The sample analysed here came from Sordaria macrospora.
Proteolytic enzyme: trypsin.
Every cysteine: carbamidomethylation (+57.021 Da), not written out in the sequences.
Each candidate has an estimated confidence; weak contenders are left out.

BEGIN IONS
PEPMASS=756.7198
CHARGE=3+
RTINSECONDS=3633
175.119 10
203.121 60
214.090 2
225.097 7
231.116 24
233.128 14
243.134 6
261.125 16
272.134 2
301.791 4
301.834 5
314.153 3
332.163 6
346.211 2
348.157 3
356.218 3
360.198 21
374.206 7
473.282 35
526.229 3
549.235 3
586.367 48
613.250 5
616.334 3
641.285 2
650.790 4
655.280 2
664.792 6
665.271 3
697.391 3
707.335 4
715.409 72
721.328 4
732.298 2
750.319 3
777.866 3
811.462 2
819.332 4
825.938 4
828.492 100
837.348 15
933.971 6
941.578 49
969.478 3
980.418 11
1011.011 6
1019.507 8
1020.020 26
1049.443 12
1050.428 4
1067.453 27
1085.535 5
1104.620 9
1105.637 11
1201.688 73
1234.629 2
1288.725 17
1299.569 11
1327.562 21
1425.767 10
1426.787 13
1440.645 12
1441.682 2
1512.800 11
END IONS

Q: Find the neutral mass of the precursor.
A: 2267.138 Da, where the mass equals 3 times (m/z − 1.00728).

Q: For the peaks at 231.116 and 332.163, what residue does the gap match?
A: The peaks are 101.047 apart, matching threonine (T) with residue mass 101.048.

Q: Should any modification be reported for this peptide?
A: No, there is none to report.

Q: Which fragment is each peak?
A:
mz,ion
175.119,y1
203.121,a2
225.097,internal HS
231.116,b2
233.128,internal PY-CO
243.134,internal IE
261.125,internal PY
272.134,y2-NH3
314.153,b3-H2O
332.163,b3
348.157,internal SPY
356.218,internal IIE
360.198,y3
374.206,internal PYI
473.282,y4
586.367,y5
616.334,internal PYIIE
655.280,b12-H2O 2+
697.391,y6-H2O
715.409,y6
811.462,y7-NH3
828.492,y7
941.578,y8
980.418,b9
1011.011,y18-NH3 2+
1019.507,y18 2+
1049.443,b10-H2O
1067.453,b10
1104.620,y9
1201.688,y10
1288.725,y11
1299.569,a12
1327.562,b12
1425.767,y12
1440.645,b13
1512.800,y13

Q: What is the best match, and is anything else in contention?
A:
* VMTATDHSHSPYIIELLANR (0.99)

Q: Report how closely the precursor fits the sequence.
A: Referenced to the computed m/z of 756.7196, the error is +0.3 ppm.

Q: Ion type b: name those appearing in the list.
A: b2, b3, b9, b10, b12 and b13.

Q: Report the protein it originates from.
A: Uncharacterized protein (SMACR_05521, A0A8S8ZW50), residues 137 to 156.